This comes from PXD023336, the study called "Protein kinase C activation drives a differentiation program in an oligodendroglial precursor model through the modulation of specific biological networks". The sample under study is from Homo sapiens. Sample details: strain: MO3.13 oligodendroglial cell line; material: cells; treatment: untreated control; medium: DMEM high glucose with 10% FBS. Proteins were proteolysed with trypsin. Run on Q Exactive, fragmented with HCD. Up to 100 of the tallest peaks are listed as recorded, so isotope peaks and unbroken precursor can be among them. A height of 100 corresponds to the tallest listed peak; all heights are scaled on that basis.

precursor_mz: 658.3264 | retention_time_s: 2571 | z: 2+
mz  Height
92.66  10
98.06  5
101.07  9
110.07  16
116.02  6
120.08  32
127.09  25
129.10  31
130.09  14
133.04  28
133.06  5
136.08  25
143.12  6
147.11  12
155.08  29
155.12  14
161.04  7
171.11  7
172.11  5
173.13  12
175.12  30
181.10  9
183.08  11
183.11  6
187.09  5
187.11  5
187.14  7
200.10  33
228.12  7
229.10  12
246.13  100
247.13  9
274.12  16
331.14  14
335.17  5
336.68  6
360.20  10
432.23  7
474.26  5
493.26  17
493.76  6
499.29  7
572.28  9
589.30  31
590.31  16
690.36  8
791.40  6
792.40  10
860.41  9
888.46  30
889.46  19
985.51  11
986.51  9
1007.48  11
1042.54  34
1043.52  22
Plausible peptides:
1. C(cam)LGPPTTPGPYR (99%)
Modified residues: carbamidomethylation on C1 | Molecular formula: C58H90N16O17S | Mass error: -0.6 ppm | Explained intensity: 55% | Taxon: Homo sapiens | Order taken from the database: C1-L2, P8-Y11
Matched peaks:
y1 +R: 175.12
y5: 589.30
y6 +T: 690.36
y7 +T: 791.40
y8 +P: 888.46
y9 +P: 985.51
y9^2: 493.26
y10 +G: 1042.54
b2 +C(cam)L: 274.12
b3 +G: 331.14
y5-NH3: 572.28
a1: 133.04
a2: 246.13
internal-GP-CO: 127.09
internal-LG-CO: 143.12
internal-GP: 155.08
internal-LG: 171.11
imm(Y): 136.08
a2 isotope: 247.13
y9^2 isotope: 493.76
y8 isotope: 889.46
y9 isotope: 986.51